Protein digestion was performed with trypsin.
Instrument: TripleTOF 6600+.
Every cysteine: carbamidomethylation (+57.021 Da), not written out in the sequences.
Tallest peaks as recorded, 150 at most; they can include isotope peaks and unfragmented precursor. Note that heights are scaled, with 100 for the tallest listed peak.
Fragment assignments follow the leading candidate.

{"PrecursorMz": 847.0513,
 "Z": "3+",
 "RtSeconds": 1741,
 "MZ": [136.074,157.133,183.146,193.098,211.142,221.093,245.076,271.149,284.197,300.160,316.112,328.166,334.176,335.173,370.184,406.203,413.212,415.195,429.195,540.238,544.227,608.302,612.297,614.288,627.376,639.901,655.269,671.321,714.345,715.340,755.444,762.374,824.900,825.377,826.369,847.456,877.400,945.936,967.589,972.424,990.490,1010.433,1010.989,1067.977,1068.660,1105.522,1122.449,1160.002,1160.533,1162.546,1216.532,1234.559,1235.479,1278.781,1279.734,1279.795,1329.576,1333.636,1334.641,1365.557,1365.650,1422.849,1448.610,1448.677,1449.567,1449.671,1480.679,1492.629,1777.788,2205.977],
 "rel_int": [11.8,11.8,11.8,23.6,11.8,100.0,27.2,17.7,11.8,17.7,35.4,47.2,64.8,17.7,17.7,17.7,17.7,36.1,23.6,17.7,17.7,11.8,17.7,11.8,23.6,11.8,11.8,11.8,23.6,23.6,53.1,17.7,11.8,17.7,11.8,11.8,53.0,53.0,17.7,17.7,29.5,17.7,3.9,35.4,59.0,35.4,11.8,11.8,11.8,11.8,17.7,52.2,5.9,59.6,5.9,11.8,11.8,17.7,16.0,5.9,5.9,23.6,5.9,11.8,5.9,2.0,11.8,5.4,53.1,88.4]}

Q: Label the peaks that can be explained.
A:
136.074,imm. Y
193.098,a2
221.093,b2
245.076,int. DE
334.176,b3
413.212,y3
714.345,y6
762.374,b7
877.400,y7
945.936,y16^2+
990.490,y8
1067.977,y18^2+
1105.522,y9
1216.532,y10-18
1234.559,y10
1333.636,y11
1334.641,y11 13C
1448.677,y12
1449.671,y12 13C
1777.788,y15
2205.977,y19

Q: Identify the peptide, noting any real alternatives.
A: GYIADEIEAEDVEDIYTEAHEK
Estimated confidence: near certain, 99%

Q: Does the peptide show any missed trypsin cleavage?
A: No site was missed.

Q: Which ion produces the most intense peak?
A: The ion observed at m/z 221.093 is b2. It represents the first 2 residues (GY), charge 1+.